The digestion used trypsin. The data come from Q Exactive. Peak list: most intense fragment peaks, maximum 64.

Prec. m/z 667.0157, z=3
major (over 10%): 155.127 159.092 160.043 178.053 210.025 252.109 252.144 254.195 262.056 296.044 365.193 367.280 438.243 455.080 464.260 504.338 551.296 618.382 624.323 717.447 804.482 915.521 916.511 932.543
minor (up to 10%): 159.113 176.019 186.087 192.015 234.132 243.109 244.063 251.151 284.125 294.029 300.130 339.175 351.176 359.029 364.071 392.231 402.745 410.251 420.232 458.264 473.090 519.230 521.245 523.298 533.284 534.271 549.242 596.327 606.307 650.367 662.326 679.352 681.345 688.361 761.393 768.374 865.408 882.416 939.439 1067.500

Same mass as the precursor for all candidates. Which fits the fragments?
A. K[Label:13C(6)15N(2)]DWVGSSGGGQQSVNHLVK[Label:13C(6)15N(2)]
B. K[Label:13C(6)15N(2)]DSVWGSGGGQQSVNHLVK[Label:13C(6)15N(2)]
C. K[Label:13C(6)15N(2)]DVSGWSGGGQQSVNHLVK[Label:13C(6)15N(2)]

B fits best. b and y ions matched to peaks: 15 for A, 19 for B and 16 for C.

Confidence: 99%
Peak annotations:
* 155.127 = y1
* 159.092 = immonium W
* 186.087 = int(GQ)
* 234.132 = b2-18
* 243.109 = int(GGQ)
* 251.151 = int(HL)
* 252.109 = int(NH)
* 252.144 = b2
* 254.195 = y2
* 300.130 = int(GGGQ)
* 339.175 = b3
* 351.176 = int(VNH)
* 365.193 = int(NHL)
* 367.280 = y3
* 402.745 = y7(2+)
* 410.251 = a4
* 420.232 = b4-18
* 438.243 = b4
* 458.264 = y8-17(2+)
* 464.260 = int(VNHL)
* 504.338 = y4
* 596.327 = a5
* 606.307 = b5-18
* 618.382 = y5
* 624.323 = b5
* 679.352 = y14-18(2+)
* 681.345 = b6
* 688.361 = y14(2+)
* 717.447 = y6
* 768.374 = b7
* 804.482 = y7
* 882.416 = b9
* 915.521 = y8-17
* 932.543 = y8
* 939.439 = b10
* 1067.500 = b11